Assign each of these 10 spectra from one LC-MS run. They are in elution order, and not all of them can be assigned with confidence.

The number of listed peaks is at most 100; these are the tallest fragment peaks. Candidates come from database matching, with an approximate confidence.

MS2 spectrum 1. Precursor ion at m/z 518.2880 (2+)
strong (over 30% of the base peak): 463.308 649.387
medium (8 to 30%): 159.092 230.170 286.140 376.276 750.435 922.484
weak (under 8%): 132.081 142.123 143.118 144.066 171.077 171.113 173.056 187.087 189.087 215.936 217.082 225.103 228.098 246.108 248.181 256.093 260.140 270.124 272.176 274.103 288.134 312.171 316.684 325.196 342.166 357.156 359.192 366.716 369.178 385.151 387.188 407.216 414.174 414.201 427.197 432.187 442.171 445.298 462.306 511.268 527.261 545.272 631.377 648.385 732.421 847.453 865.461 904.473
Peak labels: a2 143.118; immonium W 159.092; b2 171.113; GD internal 173.056; DT-CO internal 189.087; DT internal 217.082; whole tag 230.170; GDT-H2O internal 256.093; TW-CO internal 260.140; TW-H2O internal 270.124; GDT internal 274.103; b3 286.140; TW internal 288.134; a4 359.192; y4-H2O^2+ 366.716; b4-H2O 369.178; y1 376.276; b4 387.188; y2-H2O 445.298; y2 463.308; y3-H2O 631.377; y3 649.387; y4-H2O 732.421; y4 750.435; y5-H2O 847.453; y5 865.461; y6-H2O 904.473; y6 922.484
Match: IGDTWSK(tmt) (99%)
Intensity explained: 87%
Cleavages seen: 6 of 6
From protein: Fibronectin (Fn1, P11276)

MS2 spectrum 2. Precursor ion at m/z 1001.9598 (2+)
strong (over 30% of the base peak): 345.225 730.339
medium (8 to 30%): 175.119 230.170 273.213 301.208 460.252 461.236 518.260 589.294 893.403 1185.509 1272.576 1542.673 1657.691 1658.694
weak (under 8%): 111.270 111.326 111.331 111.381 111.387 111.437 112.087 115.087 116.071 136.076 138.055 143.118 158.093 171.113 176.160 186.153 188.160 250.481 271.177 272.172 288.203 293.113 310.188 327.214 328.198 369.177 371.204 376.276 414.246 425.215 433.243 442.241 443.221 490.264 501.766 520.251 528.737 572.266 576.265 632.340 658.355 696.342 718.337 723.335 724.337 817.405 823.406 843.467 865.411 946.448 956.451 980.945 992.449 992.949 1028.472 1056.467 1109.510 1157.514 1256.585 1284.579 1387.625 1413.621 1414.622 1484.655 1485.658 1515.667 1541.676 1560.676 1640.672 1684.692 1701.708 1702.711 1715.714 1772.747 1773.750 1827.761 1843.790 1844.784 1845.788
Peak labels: immonium R-NH3 112.087; immonium Y 136.076; GI-CO internal 143.118; y1-NH3 158.093; GI internal 171.113; y1 175.119; whole tag 230.170; y2-NH3 271.177; a1 273.213; y2 288.203; YE internal 293.113; b1 301.208; y3-H2O 327.214; y3-NH3 328.198; y3 345.225; a2 433.243; y4-H2O 442.241; y4 460.252; b2 461.236; a3 490.264; b3 518.260; y5-NH3 572.266; y5 589.294; y6 718.337; b5 730.339; y7 817.405; a6 865.411; b6 893.403; y8 946.448; parent-H2O^2+ 992.449; parent-NH3^2+ 992.949; a7 1028.472; b7 1056.467; y9 1109.510; a8 1157.514; b8 1185.509; a9 1256.585; y10 1272.576; b9 1284.579; b10 1413.621; b10 isotope 1414.622; y12 1484.655; y12 isotope 1485.658; y13 1541.676; b11 1542.673; b12 1657.691; b12 isotope 1658.694; y14-NH3 1684.692; y14 1701.708; y14 isotope 1702.711
Match: (tmt)-AC(cam)GPDYYEVEEDGIR as its M+1 isotope (99%)
Intensity explained: 81%
Cleavages seen: 13 of 14
From protein: Epidermal growth factor receptor (Egfr, Q01279)

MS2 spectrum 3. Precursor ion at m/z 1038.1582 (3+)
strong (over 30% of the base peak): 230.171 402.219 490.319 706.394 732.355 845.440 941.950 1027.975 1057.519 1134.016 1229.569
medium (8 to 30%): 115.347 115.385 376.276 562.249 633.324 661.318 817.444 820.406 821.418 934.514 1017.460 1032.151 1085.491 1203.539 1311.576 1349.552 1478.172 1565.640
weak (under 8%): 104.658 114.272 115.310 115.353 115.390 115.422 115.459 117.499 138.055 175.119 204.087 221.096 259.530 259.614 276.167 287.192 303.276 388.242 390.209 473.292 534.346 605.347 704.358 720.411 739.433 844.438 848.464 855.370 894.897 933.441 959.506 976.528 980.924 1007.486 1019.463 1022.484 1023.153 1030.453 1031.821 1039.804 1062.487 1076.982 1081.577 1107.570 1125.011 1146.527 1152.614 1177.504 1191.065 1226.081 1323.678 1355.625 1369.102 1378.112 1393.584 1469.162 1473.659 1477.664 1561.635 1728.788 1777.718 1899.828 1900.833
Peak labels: whole tag 230.171; b1 287.192; y1 376.276; b2 402.219; y2-NH3 473.292; y2 490.319; b3 562.249; y3 605.347; a4 633.324; b4 661.318; a5 704.358; y4 706.394; b5 732.355; a6 817.444; y12^2+ 820.406; y5 821.418; b6 845.440; b15^2+ 894.897; y15-NH3^2+ 933.441; y6 934.514; y15^2+ 941.950; y17-NH3^2+ 1019.463; y17^2+ 1027.975; parent-H2O^3+ 1031.821; parent-NH3^3+ 1032.151; b8 1057.519; y18-NH3^2+ 1076.982; y7 1081.577; y18^2+ 1085.491; y19-H2O^2+ 1125.011; y19^2+ 1134.016; y8 1152.614; b21^2+ 1203.539; y21^2+ 1226.081; b10 1229.569; b23^2+ 1311.576; y10 1323.678; y23^2+ 1355.625
Match: (tmt)-GDC(cam)VALPN(deam)GDGGEC(cam)RGNAFLDTDNK(tmt) as its M+1 isotope (90%)
Intensity explained: 78%
Cleavages seen: 19 of 24
From protein: HMW kininogen-II (Kng2, Q6S9I3)

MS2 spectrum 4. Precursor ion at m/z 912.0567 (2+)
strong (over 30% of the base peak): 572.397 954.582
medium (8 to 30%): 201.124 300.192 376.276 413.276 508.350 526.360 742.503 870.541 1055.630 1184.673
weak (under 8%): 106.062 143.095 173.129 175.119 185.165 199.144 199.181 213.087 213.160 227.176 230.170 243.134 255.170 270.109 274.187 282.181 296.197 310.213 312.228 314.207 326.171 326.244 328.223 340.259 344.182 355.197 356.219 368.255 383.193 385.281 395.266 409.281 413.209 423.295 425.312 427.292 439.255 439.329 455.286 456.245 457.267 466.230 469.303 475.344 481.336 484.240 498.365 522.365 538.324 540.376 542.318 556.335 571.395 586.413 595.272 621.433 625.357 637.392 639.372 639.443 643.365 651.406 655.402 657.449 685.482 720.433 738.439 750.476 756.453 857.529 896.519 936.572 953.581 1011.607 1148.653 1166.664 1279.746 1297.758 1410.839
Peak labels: a2 173.129; VI-CO internal 185.165; VV internal 199.144; IL-CO internal 199.181; b2 201.124; PD internal 213.087; VI internal 213.160; IL internal 227.176; whole tag 230.170; IE internal 243.134; PDG internal 270.109; b3-H2O 282.181; b3 300.192; IPV internal 310.213; VVI internal 312.228; IET-H2O internal 326.171; VIL internal 326.244; ILI internal 340.259; IET internal 344.182; LIE internal 356.219; y1 376.276; PDGI internal 383.193; a4 385.281; b4-H2O 395.266; b4 413.276; VVIL internal 425.312; VILI internal 439.329; LIET internal 457.267; ILIE internal 469.303; y2 475.344; a5 498.365; b5-H2O 508.350; b5 526.360; y3 572.397; b6-H2O 621.433; b6 639.443; y4 685.482; y5 742.503; b7-H2O 750.476; y6 857.529; y7-H2O 936.572; y7 954.582; y8 1055.630; y9-H2O 1166.664; y9 1184.673; y10-H2O 1279.746; y10 1297.758; y11 1410.839
Match: TVVILIETPDGIPVK(tmt) (99%)
Intensity explained: 82%
Cleavages seen: 13 of 14
From protein: Complement C3 (C3, P01027)

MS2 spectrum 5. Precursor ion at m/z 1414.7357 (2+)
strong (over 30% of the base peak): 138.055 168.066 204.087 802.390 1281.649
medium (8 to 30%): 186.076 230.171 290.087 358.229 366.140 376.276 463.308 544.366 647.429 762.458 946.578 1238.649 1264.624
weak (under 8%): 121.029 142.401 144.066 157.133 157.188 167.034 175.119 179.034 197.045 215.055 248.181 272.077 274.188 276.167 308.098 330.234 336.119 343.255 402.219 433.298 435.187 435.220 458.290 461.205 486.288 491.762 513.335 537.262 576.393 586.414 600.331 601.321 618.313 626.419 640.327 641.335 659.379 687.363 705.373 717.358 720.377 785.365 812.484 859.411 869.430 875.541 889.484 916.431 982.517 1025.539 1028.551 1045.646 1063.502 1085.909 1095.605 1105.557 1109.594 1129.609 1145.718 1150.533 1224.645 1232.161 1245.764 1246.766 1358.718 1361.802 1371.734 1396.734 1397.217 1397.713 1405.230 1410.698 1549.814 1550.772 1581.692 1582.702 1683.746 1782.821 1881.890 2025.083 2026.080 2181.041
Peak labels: whole tag 230.171; a1 330.234; b1 358.229; y1 376.276; a2 458.290; y2 463.308; b2 486.288; y3 576.393; b3 600.331; y4 647.429; b4 687.363; y5 762.458; b5-NH3 785.365; b5 802.390; b6 859.411; y6 875.541; b7 916.431; y7 946.578; y8 1045.646; b8 1063.502; y20-NH3^2+ 1105.557; b9 1150.533; y10 1245.764; y10 isotope 1246.766; parent-NH3^2+ 1405.230; b13 1581.692; b13 isotope 1582.702; y18 2025.083; y18 isotope 2026.080
Match: (tmt)-QQNSN(deam)GGFSSTQDTVVALDALSK(tmt) as its M+2 isotope (90%)
Intensity explained: 33%
Cleavages seen: 18 of 22

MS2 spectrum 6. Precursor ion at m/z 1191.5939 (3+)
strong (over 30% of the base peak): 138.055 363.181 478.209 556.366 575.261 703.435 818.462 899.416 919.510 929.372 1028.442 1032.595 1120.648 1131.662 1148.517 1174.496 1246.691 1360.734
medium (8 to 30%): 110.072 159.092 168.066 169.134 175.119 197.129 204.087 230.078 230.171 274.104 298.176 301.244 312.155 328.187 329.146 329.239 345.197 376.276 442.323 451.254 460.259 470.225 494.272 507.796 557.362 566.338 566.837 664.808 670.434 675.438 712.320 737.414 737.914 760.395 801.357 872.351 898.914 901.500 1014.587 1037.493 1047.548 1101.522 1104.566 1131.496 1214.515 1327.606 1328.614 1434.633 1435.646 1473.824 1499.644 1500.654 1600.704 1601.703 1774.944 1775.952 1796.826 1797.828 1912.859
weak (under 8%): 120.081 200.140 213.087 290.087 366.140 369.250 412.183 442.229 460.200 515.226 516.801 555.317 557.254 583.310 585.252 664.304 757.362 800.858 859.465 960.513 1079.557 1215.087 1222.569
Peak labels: immonium H 110.072; immonium F 120.081; immonium W 159.092; PV-CO internal 169.134; y1 175.119; PV internal 197.129; DP internal 213.087; DN internal 230.078; whole tag 230.171; TGD internal 274.104; PVT internal 298.176; a1 301.244; VDP internal 312.155; LVD internal 328.187; VDN internal 329.146; b1 329.239; y3 363.181; LVDN internal 442.229; b2 442.323; y4-H2O 460.200; PVTGD internal 470.225; y4 478.209; b3 556.366; y5 575.261; PVTGDL internal 583.310; y11^2+ 664.304; y11^2+ isotope 664.808; a4 675.438; b4 703.435; y6 712.320; y14^2+ 800.858; y14^2+ isotope 801.357; b5 818.462; y7 872.351; y16^2+ 898.914; y16^2+ isotope 899.416; b6-H2O 901.500; b6 919.510; y8 929.372; b7-H2O 1014.587; y9 1028.442; b7 1032.595; b8 1131.662; y10 1214.515; b9 1246.691; y11 1327.606; y11 isotope 1328.614; b10 1360.734; b11 1473.824; y13 1499.644; y13 isotope 1500.654; y14 1600.704; y14 isotope 1601.703; b14 1774.944; b14 isotope 1775.952; y16 1796.826; y16 isotope 1797.828
Match: (tmt)-VLNFDTLVDNISVDPVTGDLWVGC(cam)HPN(deam)GMR as its M+2 isotope (90%)
Intensity explained: 70%
Cleavages seen: 24 of 29
From protein: Serum paraoxonase/arylesterase 1 (Pon1, P52430)

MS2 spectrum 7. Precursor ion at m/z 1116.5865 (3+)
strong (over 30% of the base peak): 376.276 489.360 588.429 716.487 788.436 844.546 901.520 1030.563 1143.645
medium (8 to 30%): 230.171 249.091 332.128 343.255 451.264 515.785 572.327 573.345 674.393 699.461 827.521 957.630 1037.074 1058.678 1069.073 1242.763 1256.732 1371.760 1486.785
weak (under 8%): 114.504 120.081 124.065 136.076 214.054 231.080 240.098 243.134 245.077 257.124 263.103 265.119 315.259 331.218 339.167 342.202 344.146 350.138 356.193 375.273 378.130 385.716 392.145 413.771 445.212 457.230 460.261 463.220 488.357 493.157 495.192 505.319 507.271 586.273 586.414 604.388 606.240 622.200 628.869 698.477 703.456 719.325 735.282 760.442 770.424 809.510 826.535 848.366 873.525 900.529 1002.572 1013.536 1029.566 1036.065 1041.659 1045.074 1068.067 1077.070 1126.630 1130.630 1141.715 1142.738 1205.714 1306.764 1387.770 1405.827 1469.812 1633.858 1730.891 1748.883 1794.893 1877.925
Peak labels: immonium F 120.081; immonium Y 136.076; whole tag 230.171; TM(ox)-H2O internal 231.080; EL internal 243.134; DE internal 245.077; TM(ox) internal 249.091; QQ internal 257.124; DF internal 263.103; YT internal 265.119; b1 331.218; TM(ox)T-H2O internal 332.128; LLD internal 342.202; LDD internal 344.146; TM(ox)T internal 350.138; QQV internal 356.193; y1 376.276; DDF internal 378.130; FDE internal 392.145; LLDD internal 457.230; b2 460.261; TM(ox)TI internal 463.220; y2 489.360; DDFD internal 493.157; b3 573.345; y3 588.429; b4 674.393; y4-H2O 698.477; y4-NH3 699.461; y4 716.487; a5 760.442; b5-H2O 770.424; b5 788.436; y5-NH3 827.521; y5 844.546; a6 873.525; b6 901.520; y6 957.630; a7 1002.572; b7-NH3 1013.536; b7 1030.563; y7-NH3 1041.659; y7 1058.678; b8-NH3 1126.630; y8-CH4SO 1141.715; b8 1143.645; y8 1205.714; y9-CH4SO 1242.763; b9 1256.732; y9 1306.764; b10 1371.760; y10-CH4SO 1405.827; y10 1469.812; b11 1486.785; b12 1633.858; b13 1748.883; b14 1877.925
Match: (tmt)-TELTNIELLDDFDEYTM(ox)TIQQVIK(tmt) as its M+1 isotope (99%)
Intensity explained: 79%
Cleavages seen: 23 of 23
From protein: Complement C3 (C3, P01027)

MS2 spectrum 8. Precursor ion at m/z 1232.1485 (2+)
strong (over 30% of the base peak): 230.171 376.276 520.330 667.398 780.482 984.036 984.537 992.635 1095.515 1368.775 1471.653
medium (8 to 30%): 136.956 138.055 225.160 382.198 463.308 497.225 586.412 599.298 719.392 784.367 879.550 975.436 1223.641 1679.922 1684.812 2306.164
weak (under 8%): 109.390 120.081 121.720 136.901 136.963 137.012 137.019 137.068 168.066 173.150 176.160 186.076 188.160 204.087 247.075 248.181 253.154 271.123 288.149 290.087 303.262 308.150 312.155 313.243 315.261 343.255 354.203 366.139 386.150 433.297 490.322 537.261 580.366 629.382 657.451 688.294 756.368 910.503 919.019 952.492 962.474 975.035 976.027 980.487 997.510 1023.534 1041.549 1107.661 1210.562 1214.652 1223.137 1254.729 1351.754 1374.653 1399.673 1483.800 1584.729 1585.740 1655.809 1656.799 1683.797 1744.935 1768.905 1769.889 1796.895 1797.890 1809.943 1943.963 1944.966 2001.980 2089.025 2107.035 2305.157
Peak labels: none made
Match: unknown

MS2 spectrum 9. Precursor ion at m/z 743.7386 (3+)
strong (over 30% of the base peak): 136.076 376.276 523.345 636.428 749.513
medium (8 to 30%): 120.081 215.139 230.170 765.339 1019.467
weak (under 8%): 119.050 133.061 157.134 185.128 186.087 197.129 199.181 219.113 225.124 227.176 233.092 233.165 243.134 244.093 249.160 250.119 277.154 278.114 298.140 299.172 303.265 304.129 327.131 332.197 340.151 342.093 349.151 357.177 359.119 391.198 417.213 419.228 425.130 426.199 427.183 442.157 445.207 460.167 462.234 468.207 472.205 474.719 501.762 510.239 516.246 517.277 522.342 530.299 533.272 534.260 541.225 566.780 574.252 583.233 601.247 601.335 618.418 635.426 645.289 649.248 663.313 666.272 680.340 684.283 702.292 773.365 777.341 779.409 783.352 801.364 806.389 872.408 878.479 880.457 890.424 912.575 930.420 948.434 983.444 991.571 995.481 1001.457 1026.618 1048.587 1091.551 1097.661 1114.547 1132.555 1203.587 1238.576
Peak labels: immonium F 120.081; immonium Y 136.076; AL-CO internal 157.134; AL internal 185.128; AN internal 186.087; IL-CO internal 199.181; a2 215.139; FA internal 219.113; b2-H2O 225.124; IL internal 227.176; whole tag 230.170; b2 243.134; DQ internal 244.093; YI-CO internal 249.160; NY-CO internal 250.119; YI internal 277.154; NY internal 278.114; LAN internal 299.172; FAL internal 332.197; b3-H2O 340.151; ANY internal 349.151; LDQ internal 357.177; DQD internal 359.119; y1 376.276; NYI internal 391.198; TVFA internal 419.228; DQDT internal 460.167; LANY internal 462.234; b4-H2O 468.207; LDQD internal 472.205; y2 523.345; b5-H2O 583.233; b5 601.247; y3-H2O 618.418; y3 636.428; b6-H2O 684.283; b6 702.292; y4 749.513; a7 773.365; b7-H2O 783.352; b7 801.364; y5 912.575; b8-H2O 930.420; b8 948.434; b9-H2O 1001.457; b9 1019.467; y6 1026.618; y7 1097.661; b10-H2O 1114.547; b10 1132.555; b11 1203.587
Match: ELDQDTVFALANYILFK(tmt) (99%)
Intensity explained: 81%
Cleavages seen: 13 of 16

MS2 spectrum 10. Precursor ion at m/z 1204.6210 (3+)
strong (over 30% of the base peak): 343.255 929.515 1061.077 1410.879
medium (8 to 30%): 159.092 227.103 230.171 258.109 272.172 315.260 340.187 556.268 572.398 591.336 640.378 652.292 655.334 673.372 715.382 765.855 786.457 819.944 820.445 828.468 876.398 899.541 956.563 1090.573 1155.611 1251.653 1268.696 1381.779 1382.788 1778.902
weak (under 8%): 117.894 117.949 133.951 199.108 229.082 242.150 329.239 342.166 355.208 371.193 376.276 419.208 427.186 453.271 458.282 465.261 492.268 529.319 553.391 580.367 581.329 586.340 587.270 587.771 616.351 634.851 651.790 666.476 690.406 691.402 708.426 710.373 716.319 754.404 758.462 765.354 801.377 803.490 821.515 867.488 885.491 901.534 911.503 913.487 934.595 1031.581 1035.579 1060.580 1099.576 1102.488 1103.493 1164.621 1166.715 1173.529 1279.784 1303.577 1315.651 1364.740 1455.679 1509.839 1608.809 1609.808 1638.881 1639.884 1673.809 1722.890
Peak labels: immonium W 159.092; whole tag 230.171; y2 272.172; b1 329.239; PEL internal 340.187; y3-CH4SO 355.208; QEL internal 371.193; y3 419.208; PELL internal 453.271; b2 458.282; y4-CH4SO 492.268; y4 556.268; PELLQ internal 581.329; b3 586.340; y5-CH4SO 591.336; y5 655.334; y6-CH4SO 690.406; PELLQE internal 710.373; b4 715.382; y6 754.404; y7-CH4SO 803.490; b5 828.468; y7 867.488; b6-H2O 911.503; b6 929.515; y9-CH4SO 1035.579; y9 1099.576; b8 1155.611; y10-CH4SO 1164.621; y11-CH4SO 1251.653; b9 1268.696; y11 1315.651; y12-CH4SO 1364.740; b10 1381.779; b10 isotope 1382.788; b11 1509.839; y14-CH4SO 1608.809; y14-CH4SO isotope 1609.808; b12 1638.881; b12 isotope 1639.884
Match: (tmt)-VEQELTPELLQEWLDELSETMLVVHM(ox)PR as its M+2 isotope (99%)
Intensity explained: 40%
Cleavages seen: 19 of 27
From protein: Antithrombin-III (Serpinc1, P32261)

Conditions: In terms of species, the sample is from Mus musculus. Plasma from pre-diabetic NOD mice (a type 1 diabetes model) was profiled as whole depleted plasma and as plasma-derived extracellular vesicle fractions. The aim was to test whether parallel analysis increases proteome depth and helps find tissue-enriched proteins. Experimental condition: strain: NOD; fraction: HiRIEF fraction 02. Enzymatic digestion was performed using trypsin. Mass spectrometer: Q Exactive HF. Fragmentation method: HCD.